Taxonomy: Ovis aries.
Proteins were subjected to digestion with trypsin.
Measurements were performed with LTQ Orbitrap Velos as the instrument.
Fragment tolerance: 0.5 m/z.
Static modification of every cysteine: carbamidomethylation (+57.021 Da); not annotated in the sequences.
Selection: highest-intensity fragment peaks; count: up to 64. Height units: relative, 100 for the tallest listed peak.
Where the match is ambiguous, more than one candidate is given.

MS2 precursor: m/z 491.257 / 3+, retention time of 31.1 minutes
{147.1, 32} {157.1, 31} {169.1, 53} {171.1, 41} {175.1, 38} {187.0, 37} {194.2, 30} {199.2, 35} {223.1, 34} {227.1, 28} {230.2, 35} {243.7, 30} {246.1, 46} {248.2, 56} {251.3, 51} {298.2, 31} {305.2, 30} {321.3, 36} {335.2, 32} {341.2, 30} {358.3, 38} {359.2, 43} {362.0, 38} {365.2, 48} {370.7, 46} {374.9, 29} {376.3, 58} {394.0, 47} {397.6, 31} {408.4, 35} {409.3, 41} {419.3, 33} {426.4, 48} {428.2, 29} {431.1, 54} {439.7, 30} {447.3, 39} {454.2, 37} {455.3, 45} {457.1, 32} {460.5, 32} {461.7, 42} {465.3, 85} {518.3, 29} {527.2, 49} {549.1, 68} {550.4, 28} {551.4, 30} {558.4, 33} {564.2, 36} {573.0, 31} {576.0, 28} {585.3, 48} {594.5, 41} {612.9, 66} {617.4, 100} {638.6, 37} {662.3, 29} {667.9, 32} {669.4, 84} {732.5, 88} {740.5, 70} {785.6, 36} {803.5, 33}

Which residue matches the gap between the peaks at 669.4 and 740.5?
A residue mass of 71.0, that of alanine (A), matches the observed gap of 71.1.

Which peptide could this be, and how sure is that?
GHLTPYADQLQTK
Confidence: firm, 99%
Lower-ranked matches: -

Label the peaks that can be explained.
* 617.4 = y5
* 732.5 = y6
* 669.4 = b6
* 740.5 = b7
* 612.9 = b11++
* 376.3 = y3
* 248.2 = y2
* 370.7 = b7++
* 409.3 = b4
* 803.5 = y7
* 335.2 = b6++
* 147.1 = y1
* 428.2 = b8++

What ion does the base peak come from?
Identity of m/z 617.4: y5 - the last 5 residues (QLQTK), charge 1+.

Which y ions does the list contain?
y1, y2, y3, y5, y6 and y7.